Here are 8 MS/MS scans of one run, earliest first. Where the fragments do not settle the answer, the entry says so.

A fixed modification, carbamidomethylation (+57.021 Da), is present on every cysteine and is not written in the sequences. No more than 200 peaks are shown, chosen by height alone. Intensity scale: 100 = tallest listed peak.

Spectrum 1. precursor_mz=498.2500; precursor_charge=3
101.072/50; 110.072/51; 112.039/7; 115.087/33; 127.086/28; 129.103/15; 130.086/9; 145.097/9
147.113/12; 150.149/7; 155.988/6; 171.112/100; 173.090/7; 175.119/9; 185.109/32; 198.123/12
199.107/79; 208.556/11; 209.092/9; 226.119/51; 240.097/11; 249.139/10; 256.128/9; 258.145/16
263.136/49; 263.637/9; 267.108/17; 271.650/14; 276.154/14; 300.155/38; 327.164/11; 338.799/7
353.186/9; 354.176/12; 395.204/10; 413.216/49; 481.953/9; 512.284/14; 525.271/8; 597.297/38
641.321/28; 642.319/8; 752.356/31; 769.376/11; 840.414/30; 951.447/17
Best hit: (+26)-TATPQQAQEVHEK - 0.85
Matched intensity: 73%; Precursor neutral mass: 1491.728 Da; Order taken from the database: T1-A2, P4-Q5
Identified fragments: imm(Q) 101.072 | imm(H) 110.072 | y1-H2O 129.103 | y1-NH3 130.086 | int. AT-CO 145.097 | y1 147.113 | a2 171.112 | int. AT 173.090 | int. PQ-CO 198.123 | b2 199.107 | int. PQ 226.119 | y2-H2O 258.145 | int. HE 267.108 | y2 276.154 | b3 300.155 | int. TPQ 327.164 | int. PQQ 354.176 | y3-H2O 395.204 | y3 413.216 | y4 512.284 | b5 525.271 | y10²⁺ 597.297 | y5 641.321 | y5+i 642.319 | y6-NH3 752.356 | y6 769.376 | y7 840.414 | y8-NH3 951.447

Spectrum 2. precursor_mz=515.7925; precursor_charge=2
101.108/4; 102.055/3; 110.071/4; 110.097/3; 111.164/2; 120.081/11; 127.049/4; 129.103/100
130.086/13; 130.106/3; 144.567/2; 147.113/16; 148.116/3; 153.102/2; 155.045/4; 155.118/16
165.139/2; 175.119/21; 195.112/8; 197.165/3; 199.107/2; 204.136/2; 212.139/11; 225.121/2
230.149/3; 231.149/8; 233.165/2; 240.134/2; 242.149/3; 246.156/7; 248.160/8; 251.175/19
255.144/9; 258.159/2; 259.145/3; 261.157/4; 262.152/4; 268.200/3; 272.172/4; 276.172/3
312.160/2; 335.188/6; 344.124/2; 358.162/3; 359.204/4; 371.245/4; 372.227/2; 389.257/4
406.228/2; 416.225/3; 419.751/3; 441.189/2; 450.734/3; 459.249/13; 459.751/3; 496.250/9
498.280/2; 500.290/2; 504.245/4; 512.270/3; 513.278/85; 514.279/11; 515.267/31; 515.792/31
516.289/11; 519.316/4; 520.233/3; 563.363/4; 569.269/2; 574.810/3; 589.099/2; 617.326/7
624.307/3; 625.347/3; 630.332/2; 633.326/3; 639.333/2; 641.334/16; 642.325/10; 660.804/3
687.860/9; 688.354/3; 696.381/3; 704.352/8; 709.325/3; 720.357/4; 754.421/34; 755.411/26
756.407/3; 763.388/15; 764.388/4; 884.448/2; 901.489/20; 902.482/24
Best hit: KFLQPGSPR with an M+1 precursor - 0.90
Molecular formula: C47H76N14O12; Matched intensity: 32%; Precursor neutral mass: 1029.570 Da (M+1 peak); Order taken from the database: none
Identified fragments: a1 101.108 | imm(F) 120.081 | y1 175.119 | y2-NH3 255.144 | b2-H2O 258.159 | b2-NH3 259.145 | y2 272.172 | b2 276.172 | y3 359.204 | b3-H2O 371.245 | b3-NH3 372.227 | b3 389.257 | y4 416.225 | y5-NH3 496.250 | b4-NH3 500.290 | y5 513.278 | y5+i 514.279 | y6-NH3 624.307 | y6 641.334 | y7 754.421 | y8 901.489

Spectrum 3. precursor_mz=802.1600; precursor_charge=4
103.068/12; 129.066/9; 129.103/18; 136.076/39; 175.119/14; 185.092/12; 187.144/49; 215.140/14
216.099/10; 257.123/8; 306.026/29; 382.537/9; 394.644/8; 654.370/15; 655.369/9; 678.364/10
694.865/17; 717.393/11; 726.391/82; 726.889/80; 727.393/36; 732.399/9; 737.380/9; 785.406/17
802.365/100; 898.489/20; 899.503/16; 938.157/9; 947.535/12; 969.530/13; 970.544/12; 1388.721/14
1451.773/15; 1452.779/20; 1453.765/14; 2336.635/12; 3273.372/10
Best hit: LTGVNDKMAEYTNSAGVPSLNAALMHTLQR with an M+3 precursor - 0.50
Precursor neutral mass: 3204.611 Da (M+3 peak)
Identified fragments: int. AG 129.066 | imm(Y) 136.076 | y1 175.119 | int. PS 185.092 | a2 187.144 | b2 215.140 | int. TN 216.099 | int. NAA 257.123 | y5 654.370 | y5+i 655.369 | y13-H2O²⁺ 717.393 | y13²⁺ 726.391 | y13²⁺+i 726.889 | y13²⁺+2i 727.393 | y6 785.406 | y7 898.489 | y8 969.530 | y13 1451.773 | y13+i 1452.779

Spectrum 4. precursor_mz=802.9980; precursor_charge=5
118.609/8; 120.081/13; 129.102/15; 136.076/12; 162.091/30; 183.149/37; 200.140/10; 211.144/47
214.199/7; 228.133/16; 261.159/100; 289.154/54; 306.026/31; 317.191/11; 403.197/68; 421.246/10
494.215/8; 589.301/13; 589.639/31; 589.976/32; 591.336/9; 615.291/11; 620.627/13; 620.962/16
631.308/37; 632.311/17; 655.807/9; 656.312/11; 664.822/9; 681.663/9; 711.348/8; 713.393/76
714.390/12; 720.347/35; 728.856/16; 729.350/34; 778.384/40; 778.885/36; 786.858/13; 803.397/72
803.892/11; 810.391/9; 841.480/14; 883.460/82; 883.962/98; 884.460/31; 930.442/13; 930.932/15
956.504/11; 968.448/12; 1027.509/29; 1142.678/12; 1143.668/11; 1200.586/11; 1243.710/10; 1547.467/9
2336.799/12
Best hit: (+26)-VYNLDFNPPHVHGIDDVTGEPLVQQEDDKPEAVAAR - 0.40
Precursor neutral mass: 4009.954 Da
Identified fragments: imm(F) 120.081 | imm(Y) 136.076 | int. PL-CO 183.149 | int. NL-CO 200.140 | int. PL 211.144 | int. NL 228.133 | a2 261.159 | b2 289.154 | y3 317.191 | b3 403.197 | y8²⁺ 421.246 | y16³⁺ 589.301 | b16³⁺ 620.627 | b16³⁺+i 620.962 | b5 631.308 | b5+i 632.311 | y12-H2O²⁺ 655.807 | y12-NH3²⁺ 656.312 | y12²⁺ 664.822 | y7 713.393 | y7+i 714.390 | y13-NH3²⁺ 720.347 | y13²⁺ 728.856 | b6 778.384 | y8 841.480 | y16²⁺ 883.460 | y16²⁺+i 883.962 | y16²⁺+2i 884.460 | b16²⁺ 930.442 | y9 956.504 | y11 1200.586

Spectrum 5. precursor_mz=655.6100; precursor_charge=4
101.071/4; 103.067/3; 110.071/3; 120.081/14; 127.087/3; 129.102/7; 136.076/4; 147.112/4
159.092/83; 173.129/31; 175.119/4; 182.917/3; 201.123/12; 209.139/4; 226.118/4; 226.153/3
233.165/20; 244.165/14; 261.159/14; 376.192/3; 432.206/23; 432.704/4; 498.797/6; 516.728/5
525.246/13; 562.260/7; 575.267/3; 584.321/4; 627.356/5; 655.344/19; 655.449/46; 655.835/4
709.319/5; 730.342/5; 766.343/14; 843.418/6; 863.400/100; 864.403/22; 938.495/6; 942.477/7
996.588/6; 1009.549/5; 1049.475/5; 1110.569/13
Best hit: AVGMHSFLVVGPQALDPVVRDSVPK with an M+1 precursor - 0.90
Molecular formula: C118H192N32O33S; Matched intensity: 14%; Precursor neutral mass: 2618.411 Da (M+1 peak); Order taken from the database: A1-F7, V10-D16, P17-V23
Identified fragments: imm(Q) 101.071 | imm(H) 110.071 | imm(F) 120.081 | y1-H2O 129.102 | y1 147.112 | y2-H2O 226.153 | y2 244.165 | y9²⁺ 498.797 | b7 730.342 | b8 843.418 | b9 942.477 | y9 996.588

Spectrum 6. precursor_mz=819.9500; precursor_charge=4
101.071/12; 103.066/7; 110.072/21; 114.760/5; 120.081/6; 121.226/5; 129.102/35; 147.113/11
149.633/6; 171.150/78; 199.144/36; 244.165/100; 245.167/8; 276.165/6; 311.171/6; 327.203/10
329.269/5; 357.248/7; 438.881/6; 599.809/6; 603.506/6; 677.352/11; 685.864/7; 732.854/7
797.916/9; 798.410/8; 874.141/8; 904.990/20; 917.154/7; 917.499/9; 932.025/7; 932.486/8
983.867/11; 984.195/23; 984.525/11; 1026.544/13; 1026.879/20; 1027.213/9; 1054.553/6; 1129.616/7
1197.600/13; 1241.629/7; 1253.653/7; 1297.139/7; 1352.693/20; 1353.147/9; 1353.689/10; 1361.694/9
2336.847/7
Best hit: VVQSLEQTAREILTLLQGVHQGAGFQDIPK with an M+1 precursor - 0.85
Molecular formula: C145H239N41O45; Matched intensity: 75%; Precursor neutral mass: 3275.771 Da (M+1 peak); Order taken from the database: S4-L5, Q7-E11, T14-L15, L16-Q17, G18-V19, H20-Q21, G22-D27
Identified fragments: imm(Q) 101.071 | imm(H) 110.072 | imm(F) 120.081 | y1-H2O 129.102 | y1 147.113 | a2 171.150 | b2 199.144 | y2 244.165 | y2+i 245.167 | b3 327.203 | y3 357.248 | y13²⁺ 677.352 | y14-NH3²⁺ 732.854 | y15²⁺ 797.916 | y15²⁺+i 798.410 | y24³⁺ 874.141 | y17²⁺ 904.990 | y25³⁺ 917.154 | y9 932.486 | y27³⁺ 983.867 | y27³⁺+i 984.195 | y27³⁺+2i 984.525 | y28³⁺ 1026.544 | y28³⁺+i 1026.879 | y28³⁺+2i 1027.213 | y11 1197.600 | b11 1241.629

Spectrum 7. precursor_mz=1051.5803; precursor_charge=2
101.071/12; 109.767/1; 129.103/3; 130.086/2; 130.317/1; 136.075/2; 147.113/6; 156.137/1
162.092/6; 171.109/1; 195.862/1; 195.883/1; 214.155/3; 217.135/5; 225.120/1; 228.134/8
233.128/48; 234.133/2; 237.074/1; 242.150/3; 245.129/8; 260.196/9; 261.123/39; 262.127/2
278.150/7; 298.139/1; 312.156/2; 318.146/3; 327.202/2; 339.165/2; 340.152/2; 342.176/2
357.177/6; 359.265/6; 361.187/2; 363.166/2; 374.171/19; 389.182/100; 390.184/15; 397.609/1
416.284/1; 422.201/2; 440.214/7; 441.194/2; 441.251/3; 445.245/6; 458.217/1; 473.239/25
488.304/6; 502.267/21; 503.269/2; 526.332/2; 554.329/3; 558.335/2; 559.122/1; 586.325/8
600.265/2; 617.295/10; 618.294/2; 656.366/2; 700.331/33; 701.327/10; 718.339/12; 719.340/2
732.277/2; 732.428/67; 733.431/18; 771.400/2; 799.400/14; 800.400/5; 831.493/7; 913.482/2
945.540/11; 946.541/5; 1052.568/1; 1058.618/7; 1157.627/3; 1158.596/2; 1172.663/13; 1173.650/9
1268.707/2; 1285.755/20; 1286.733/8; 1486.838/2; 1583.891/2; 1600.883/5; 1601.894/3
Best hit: (+26)-AYQIDTVINLNVPFEVIK - 0.90
Matched intensity: 86%; Precursor neutral mass: 2101.146 Da; Order taken from the database: A1-Y2, P13-F14
Identified fragments: imm(Q) 101.071 | y1-H2O 129.103 | y1-NH3 130.086 | imm(Y) 136.075 | y1 147.113 | int. QI-CO 214.155 | int. PF-CO 217.135 | int. IN 228.134 | a2 233.128 | a2+i 234.133 | int. QI 242.150 | int. PF 245.129 | y2 260.196 | b2 261.123 | b2+i 262.127 | int. VIN 327.202 | int. NLN 342.176 | int. QID 357.177 | y3 359.265 | a3 361.187 | int. PFE 374.171 | b3 389.182 | b3+i 390.184 | int. VPFE 473.239 | y4 488.304 | b4 502.267 | b4+i 503.269 | int. PFEVI 586.325 | b5-NH3 600.265 | b5 617.295 | b5+i 618.294 | b6-H2O 700.331 | b6 718.339 | b6+i 719.340 | y6 732.428 | y6+i 733.431 | b7-H2O 799.400 | b7-H2O+i 800.400 | y7 831.493 | b8-NH3 913.482 | y8 945.540 | y8+i 946.541 | y9 1058.618 | b10 1157.627 | y10 1172.663 | y11-NH3 1268.707 | y11 1285.755 | y14-NH3 1583.891 | y14 1600.883 | y14+i 1601.894

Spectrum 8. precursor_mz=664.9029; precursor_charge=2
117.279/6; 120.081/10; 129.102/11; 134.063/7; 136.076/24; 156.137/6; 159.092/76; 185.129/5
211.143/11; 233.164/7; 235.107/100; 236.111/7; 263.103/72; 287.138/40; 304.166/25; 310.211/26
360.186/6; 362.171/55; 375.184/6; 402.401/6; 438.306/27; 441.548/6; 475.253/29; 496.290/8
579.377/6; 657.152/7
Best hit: (ac)-GYVIIKPLVWV - 0.40
Precursor neutral mass: 1327.791 Da
Identified fragments: imm(Y) 136.076 | imm(W) 159.092 | int. PL 211.143 | a2 235.107 | a2+i 236.111 | b2 263.103 | y2 304.166 | int. PLV 310.211 | b3 362.171 | int. KPLV 438.306 | b4 475.253 | int. PLVW 496.290

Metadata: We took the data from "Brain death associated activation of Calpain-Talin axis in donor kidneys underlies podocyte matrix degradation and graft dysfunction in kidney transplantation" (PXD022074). Organism of origin: Homo sapiens. The proteins had been digested by trypsin. Recorded on Q Exactive HF.